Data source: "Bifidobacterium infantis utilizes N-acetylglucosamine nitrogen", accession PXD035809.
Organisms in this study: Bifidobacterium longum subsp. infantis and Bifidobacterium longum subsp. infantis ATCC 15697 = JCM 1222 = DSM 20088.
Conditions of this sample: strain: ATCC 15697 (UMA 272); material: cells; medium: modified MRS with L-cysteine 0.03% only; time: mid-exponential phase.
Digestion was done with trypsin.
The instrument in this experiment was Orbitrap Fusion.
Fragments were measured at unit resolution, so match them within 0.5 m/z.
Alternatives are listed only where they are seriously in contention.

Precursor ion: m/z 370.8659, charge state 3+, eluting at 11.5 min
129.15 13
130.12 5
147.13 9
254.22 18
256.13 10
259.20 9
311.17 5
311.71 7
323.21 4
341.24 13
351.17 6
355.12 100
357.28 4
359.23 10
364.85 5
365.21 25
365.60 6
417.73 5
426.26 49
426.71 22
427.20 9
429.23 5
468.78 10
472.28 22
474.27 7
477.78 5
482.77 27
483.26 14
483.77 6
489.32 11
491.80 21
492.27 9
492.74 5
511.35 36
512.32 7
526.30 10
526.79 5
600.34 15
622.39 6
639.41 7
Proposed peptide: RPSMQHNLK, 99%
Mass error: -0.5 ppm | Matched intensity: 51% | Backbone bonds with an ion: 7 of 8 | Source protein: Aspartate--tRNA(Asp/Asn) ligase (aspS, B7GPT0) | Protein's organism: Bifidobacterium longum
Marked peaks:
129.15 13 a1 or y1-18
130.12 5 ?
147.13 9 y1
254.22 18 b2
256.13 10 y4^2
259.20 9 ?
311.17 5 ?
311.71 7 ?
323.21 4 b3-18
341.24 13 b3
351.17 6 ?
355.12 100 ?
357.28 4 y3-17
359.23 10 ?
364.85 5 ?
365.21 25 precursor-18^3
365.60 6 ?
417.73 5 ?
426.26 49 b7^2
426.71 22 ?
427.20 9 ?
429.23 5 y7^2
468.78 10 y8-18^2
472.28 22 b4
474.27 7 ?
477.78 5 y8^2
482.77 27 b8^2
483.26 14 ?
483.77 6 ?
489.32 11 ?
491.80 21 ?
492.27 9 ?
492.74 5 ?
511.35 36 y4
512.32 7 y4 isotope
526.30 10 ?
526.79 5 ?
600.34 15 b5
622.39 6 y5-17
639.41 7 y5